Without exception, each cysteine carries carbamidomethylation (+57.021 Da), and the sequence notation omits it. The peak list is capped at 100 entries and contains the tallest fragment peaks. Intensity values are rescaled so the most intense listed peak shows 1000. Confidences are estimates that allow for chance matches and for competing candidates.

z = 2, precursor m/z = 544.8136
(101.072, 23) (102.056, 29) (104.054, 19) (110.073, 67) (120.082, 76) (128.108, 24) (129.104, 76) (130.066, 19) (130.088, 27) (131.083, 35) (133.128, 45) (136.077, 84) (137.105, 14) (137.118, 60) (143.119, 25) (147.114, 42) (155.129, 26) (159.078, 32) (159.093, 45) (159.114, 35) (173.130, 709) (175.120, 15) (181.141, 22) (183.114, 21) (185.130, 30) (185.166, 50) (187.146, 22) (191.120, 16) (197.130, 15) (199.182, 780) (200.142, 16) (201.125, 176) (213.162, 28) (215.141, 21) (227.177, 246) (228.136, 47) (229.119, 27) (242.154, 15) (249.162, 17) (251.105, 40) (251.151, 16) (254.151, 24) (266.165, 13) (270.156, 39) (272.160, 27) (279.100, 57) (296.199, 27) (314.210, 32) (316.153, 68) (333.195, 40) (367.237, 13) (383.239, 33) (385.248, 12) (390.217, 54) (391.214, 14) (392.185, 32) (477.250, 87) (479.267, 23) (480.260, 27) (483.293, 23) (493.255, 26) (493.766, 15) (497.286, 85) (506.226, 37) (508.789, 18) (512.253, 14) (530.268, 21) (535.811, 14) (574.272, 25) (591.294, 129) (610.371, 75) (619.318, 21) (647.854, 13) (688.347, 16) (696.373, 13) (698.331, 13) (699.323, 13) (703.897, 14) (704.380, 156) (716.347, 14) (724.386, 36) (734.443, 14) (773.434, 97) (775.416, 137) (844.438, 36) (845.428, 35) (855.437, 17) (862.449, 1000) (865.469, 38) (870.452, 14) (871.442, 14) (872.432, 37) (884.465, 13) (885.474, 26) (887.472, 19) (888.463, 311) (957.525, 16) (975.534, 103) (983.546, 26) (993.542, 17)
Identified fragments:
mz,ion
147.114,y1
333.195,y2
390.217,y3
477.250,y4
591.294,y5
704.380,y6
775.416,y7
862.449,y8
975.534,y9
227.177,b2
314.210,b3
385.248,b4
129.104,y1-H2O
130.088,y1-NH3
574.272,y5-NH3
844.438,y8-H2O
845.428,y8-NH3
957.525,y9-H2O
479.267,y9-H2O++
296.199,b3-H2O
367.237,b4-H2O
199.182,a2
535.811,p-H2O++
131.083,SA-CO internal
159.078,SA internal
173.130,LS-CO internal
183.114,LS-H2O internal
185.130,AL internal
200.142,LN-CO internal
201.125,LS internal
228.136,LN internal
254.151,LSA-H2O internal
272.160,LSA internal
159.093,imm. W
Match: LLSALNSGWK [very strong, 99%]
Formula: C50H81N13O14
Calculated monoisotopic mass: 1087.6026 Da
Cleavages seen: 9 of 9
Organism: Homo sapiens

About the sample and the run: Sample source (organism): Homo sapiens. Sample details: extract: whole proteome; method: triplex SILAC (light/medium/heavy), basic reversed-phase fractionation, Q Exactive; silac mix: light lenalidomide 1 uM, medium lenalidomide 10 uM, heavy DMSO; fraction: 02. The digesting enzyme was trypsin. Fragmentation was carried out by HCD.